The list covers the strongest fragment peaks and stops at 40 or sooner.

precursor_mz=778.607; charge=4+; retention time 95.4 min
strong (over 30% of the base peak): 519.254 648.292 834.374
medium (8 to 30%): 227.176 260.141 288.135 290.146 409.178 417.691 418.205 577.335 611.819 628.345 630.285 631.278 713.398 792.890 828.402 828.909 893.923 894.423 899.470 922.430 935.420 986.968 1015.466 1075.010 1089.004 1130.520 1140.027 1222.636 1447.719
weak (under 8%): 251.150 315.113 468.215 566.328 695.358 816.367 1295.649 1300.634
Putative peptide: LLTTHFGELC[+57.0215]QFHAMGEGFTWETQDR
Certainty: 0.99
PTMs: carbamidomethylation on C10
Chemical formula: C138H199N37O42S2
Calculated mass: 3110.4015 Da
Intensity explained: 82%
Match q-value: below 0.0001
Protein match: Corrinoid adenosyltransferase (Pden_2529, A1B522)
Location: 79-104
Neutral mass: 3110.399 Da
Identified fragments: 227.176 is b2; 260.141 is internal TW-CO; 288.135 is internal TW; 290.146 is y2; 409.178 is y6-NH3 2+; 417.691 is y6 2+; 418.205 is y3; 468.215 is y7 2+; 519.254 is y4; 566.328 is b5; 630.285 is y5-H2O; 648.292 is y5; 713.398 is b6; 792.890 is b13 2+; 816.367 is y6-H2O; 828.402 is b14 2+; 828.909 is b14 2+ 13C; 834.374 is y6; 893.923 is b15 2+; 894.423 is b15 2+ 13C; 899.470 is b8; 922.430 is b16 2+; 935.420 is y7; 986.968 is b17 2+; 1015.466 is b18 2+; 1089.004 is b19 2+; 1130.520 is b20-H2O 2+; 1300.634 is b11; 1447.719 is b12

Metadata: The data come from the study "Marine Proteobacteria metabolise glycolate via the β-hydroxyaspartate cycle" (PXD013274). The sample was obtained from Paracoccus denitrificans PD1222. Sample details: strain: PD1222; material: cells; time: mid-exponential phase; extract: SDS lysate, tryptic peptides (SP3). The proteins underwent trypsin digestion. Note that the instrument was Q Exactive.